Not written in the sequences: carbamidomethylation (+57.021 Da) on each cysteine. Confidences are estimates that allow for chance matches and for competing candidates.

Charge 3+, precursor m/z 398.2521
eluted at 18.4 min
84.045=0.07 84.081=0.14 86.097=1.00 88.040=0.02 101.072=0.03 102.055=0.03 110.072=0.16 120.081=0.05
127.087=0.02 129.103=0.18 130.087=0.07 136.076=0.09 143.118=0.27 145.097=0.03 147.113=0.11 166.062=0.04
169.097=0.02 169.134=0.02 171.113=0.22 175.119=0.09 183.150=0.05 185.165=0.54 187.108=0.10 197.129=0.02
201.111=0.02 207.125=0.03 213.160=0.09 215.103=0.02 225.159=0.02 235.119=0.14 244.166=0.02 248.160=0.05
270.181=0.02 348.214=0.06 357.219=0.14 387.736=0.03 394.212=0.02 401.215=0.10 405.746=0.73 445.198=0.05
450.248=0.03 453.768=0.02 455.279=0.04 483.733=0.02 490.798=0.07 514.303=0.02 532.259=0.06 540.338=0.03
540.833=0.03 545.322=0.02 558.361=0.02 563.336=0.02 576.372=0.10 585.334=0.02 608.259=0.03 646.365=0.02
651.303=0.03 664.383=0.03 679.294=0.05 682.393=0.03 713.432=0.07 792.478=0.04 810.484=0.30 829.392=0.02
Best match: LVAVPHSKLTK
How sure: very strong, 99%
Modifications: none
Molecular formula: C55H97N15O14
Theoretical neutral mass: 1191.7339 Da
Intensity explained: 79%
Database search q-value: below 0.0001
Taxon: Photorhabdus laumondii
Precursor neutral mass: 1191.734 Da
Order taken from the database: S7-L9
Interpreted peaks: 147.113 is y1 +K | 248.160 is y2 +T | 576.372 is y5 +SKL | 713.432 is y6 +H | 357.219 is y6++ | 810.484 is y7 +P | 405.746 is y7++ | 455.279 is y8++ +V | 490.798 is y9++ +A | 540.338 is y10++ +V | 213.160 is b2 +LV | 129.103 is y1-H2O | 130.087 is y1-NH3 | 558.361 is y5-H2O | 348.214 is y6-H2O++ | 792.478 is y7-H2O | 185.165 is a2 | 143.118 is internal-VA-CO | 169.134 is internal-VP-CO | 171.113 is internal-VA | 197.129 is internal-VP | 207.125 is internal-PH-CO | 235.119 is internal-PH | 270.181 is internal-VAV | 450.248 is internal-PHSK | 563.336 is internal-PHSKL | 664.383 is internal-PHSKLT | 84.081 is imm K-NH3 | 86.097 is imm L/I | 110.072 is imm H | 540.833 is y10++ 13C

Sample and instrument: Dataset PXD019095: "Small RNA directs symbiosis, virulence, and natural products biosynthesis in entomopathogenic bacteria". The sample derives from Photorhabdus laumondii. Proteins were cut into peptides with trypsin. Source instrument: Q Exactive.